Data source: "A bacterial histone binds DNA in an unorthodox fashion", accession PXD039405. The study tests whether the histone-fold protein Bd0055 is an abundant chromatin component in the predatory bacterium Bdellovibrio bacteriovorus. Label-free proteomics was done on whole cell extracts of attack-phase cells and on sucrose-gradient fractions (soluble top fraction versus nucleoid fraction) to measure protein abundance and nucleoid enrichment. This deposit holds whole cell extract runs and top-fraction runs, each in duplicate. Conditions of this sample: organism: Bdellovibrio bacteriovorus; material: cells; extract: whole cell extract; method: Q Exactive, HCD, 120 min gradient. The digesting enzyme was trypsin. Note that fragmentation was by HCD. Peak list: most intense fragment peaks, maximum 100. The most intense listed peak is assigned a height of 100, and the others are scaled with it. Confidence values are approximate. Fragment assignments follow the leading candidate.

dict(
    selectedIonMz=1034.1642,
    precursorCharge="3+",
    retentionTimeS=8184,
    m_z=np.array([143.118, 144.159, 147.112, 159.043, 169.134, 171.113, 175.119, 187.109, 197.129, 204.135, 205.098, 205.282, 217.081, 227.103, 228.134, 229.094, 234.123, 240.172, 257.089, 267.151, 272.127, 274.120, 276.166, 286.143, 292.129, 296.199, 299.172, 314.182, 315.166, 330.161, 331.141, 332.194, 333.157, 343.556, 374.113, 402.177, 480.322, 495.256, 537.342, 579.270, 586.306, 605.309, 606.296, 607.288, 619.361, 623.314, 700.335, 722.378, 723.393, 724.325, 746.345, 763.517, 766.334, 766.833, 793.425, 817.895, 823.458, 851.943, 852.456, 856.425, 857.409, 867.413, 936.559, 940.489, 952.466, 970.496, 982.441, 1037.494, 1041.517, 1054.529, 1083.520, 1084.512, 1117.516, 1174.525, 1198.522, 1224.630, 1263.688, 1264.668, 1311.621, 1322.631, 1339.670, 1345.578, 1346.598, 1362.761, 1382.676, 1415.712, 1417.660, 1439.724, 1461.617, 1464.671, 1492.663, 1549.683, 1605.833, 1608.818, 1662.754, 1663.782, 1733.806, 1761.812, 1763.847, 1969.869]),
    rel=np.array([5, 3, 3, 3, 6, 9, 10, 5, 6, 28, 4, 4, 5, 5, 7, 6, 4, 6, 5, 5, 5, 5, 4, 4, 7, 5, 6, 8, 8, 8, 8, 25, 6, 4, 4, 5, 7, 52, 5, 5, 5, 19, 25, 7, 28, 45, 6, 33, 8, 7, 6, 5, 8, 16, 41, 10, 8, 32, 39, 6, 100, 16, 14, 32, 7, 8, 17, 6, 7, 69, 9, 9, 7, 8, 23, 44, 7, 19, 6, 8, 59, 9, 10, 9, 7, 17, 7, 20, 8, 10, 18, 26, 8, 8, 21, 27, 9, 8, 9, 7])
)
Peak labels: 147.112: y1 | 204.135: y2 | 332.194: y3 | 495.256: y4 | 623.314: y5 | 722.378: y6 | 793.425: y7 | 940.489: y8 | 1054.529: y9 | 1224.630: y11 | 1339.670: y12 | 1608.818: y15 | 229.094: b3 | 867.413: b8 | 982.441: b9 | 1198.522: b11 | 1345.578: b12 | 1492.663: b13 | 1549.683: b14 | 1662.754: b15 | 1761.812: b16 | 187.109: y2-NH3 | 314.182: y3-H2O | 315.166: y3-NH3 | 606.296: y5-NH3 | 1037.494: y9-NH3 | 1322.631: y12-NH3 | 766.334: b14-H2O^2+ | 766.833: b14-NH3^2+ | 143.118: int(GL-CO) | 171.113: int(GL) | 205.098: int(GF) | 217.081: int(N(+0.98)T) | 228.134: int(LN) | 292.129: int(QY) | 299.172: int(AVQ) | 333.157: int(NFA)
Peptide candidates: {"GNGFATYRN(+0.98)TDFFGLVDGLNFAVQYQGK": "very likely, 90%", "GN(+0.98)GFATYRNTDFFGLVDGLNFAVQYQGK": "long shot, 5%"}
The peaks do not settle the modification site.
Modified residues: deamidation on N9
Theoretical neutral mass: 3099.4726 Da
Precursor mass error: -0.6 ppm
Intensity explained: 52%
Bond coverage: 19 of 27
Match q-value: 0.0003
Source protein: Outer membrane porin C (ompC, Q8XE41)
Protein's organism: Escherichia coli
Precursor neutral mass: 3099.471 Da
Residues the ladder does not order: G1-G3, F4-R8, T10-D11, G18-L19